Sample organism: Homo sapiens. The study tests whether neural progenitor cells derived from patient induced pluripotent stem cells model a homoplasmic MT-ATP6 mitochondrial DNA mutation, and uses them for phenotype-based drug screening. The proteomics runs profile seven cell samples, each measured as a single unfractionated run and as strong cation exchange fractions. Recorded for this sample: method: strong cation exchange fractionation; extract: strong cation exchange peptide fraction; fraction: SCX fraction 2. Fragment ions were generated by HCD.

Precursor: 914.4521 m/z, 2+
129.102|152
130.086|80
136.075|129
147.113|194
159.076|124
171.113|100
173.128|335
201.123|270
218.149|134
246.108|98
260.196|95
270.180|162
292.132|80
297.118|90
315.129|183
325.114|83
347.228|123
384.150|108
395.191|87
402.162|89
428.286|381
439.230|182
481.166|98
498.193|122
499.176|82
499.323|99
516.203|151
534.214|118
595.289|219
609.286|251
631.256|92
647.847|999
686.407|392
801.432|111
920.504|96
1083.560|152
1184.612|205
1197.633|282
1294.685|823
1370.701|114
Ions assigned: 147.113 y1 +K, 260.196 y2 +L, 686.407 y6, 801.432 y7 +D, 1197.633 y11, 1294.685 y12 +P, 647.847 y12^2+, 159.076 b2 +SA, 246.108 b3 +S, 534.214 b6 +SSN, 129.102 y1-H2O, 130.086 y1-NH3, 1083.560 y10-NH3, 315.129 b4-H2O, 402.162 b5-H2O, 516.203 b6-H2O, 395.191 internal PPAE, 609.286 internal PPAEVD
First choice: SASSSNPPAEVDPDTILK (confidence 90%)
Formula: C77H126N20O31; Precursor error: -0.1 ppm; Protein's organism: Homo sapiens; Measured neutral mass: 1826.890 Da; Stretches of unproven order: S1-A2, S4-N6, P8-V11, P13-I16